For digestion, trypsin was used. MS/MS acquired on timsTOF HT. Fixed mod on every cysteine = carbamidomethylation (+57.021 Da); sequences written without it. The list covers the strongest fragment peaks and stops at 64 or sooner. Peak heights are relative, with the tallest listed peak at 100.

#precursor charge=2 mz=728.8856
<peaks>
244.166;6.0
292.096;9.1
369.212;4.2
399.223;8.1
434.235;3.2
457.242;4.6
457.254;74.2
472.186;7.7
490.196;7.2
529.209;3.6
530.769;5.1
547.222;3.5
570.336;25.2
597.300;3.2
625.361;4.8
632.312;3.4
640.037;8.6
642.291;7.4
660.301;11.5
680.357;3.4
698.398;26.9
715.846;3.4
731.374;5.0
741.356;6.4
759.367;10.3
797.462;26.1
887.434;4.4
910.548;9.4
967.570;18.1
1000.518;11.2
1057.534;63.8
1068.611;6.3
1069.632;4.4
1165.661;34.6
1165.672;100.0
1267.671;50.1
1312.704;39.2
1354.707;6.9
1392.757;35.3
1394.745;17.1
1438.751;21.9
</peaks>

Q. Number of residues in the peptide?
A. Residues: 14.

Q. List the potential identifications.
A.
- GSM[Oxidation]PTGLVQIPNAR [99%]

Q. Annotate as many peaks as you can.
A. 292.096 b3; 369.212 int. PTGL; 457.254 y4; 472.186 b5-H2O; 490.196 b5; 529.209 b6-H2O; 547.222 b6; 570.336 y5; 632.312 a7; 642.291 b7-H2O; 660.301 b7; 698.398 y6; 731.374 a8; 741.356 b8-H2O; 759.367 b8; 797.462 y7; 887.434 b9; 910.548 y8; 967.570 y9; 1000.518 b10; 1068.611 y10; 1165.672 y11; 1312.704 y12

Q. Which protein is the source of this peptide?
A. Virion protein (A0A6M4B7P5, Pseudomonas phage), residues 172 to 185.

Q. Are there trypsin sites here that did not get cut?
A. Count: 0.

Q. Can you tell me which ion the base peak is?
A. Peak at m/z 1165.672, assigned y11: the last 11 residues (PTGLVQIPNAR), charge 1+.

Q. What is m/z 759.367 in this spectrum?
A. The signal at m/z 759.367 corresponds to b8, namely the first 8 residues (GSMPTGLV), charge 1+.